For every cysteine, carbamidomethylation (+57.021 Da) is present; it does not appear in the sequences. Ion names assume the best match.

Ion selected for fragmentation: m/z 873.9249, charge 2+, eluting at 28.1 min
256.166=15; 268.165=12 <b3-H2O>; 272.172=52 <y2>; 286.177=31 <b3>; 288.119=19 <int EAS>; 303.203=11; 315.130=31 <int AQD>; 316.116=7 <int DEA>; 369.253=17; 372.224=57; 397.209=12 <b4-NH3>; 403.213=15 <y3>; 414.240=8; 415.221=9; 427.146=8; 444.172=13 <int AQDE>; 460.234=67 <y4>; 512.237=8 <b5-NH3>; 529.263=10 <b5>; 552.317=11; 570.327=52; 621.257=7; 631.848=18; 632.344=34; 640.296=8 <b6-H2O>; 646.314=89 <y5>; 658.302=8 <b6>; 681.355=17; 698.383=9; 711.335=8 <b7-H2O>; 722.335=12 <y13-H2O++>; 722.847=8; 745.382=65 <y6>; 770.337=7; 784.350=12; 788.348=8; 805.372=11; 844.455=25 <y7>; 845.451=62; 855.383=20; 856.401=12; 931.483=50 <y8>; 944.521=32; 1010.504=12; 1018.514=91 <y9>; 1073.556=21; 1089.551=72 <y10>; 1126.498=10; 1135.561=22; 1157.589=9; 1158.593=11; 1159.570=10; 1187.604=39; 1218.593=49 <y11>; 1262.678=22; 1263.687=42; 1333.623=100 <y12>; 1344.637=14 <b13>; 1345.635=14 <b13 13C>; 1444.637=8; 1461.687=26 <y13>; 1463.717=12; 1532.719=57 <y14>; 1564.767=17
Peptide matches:
#1 TIAQDEASSVVWGMPR (confident, 99%)
Modifications: none; Theoretical neutral mass: 1745.8407 Da; Precursor mass error: -3.1 ppm; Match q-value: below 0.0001

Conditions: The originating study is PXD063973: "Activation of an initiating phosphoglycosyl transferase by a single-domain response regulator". The material is from Myxococcus xanthus DK 1622. Sample details: strain: DK1622 background; material: cells. Proteolysis was carried out with trypsin. The instrument in this experiment was Orbitrap Exploris 480; ions were fragmented by HCD.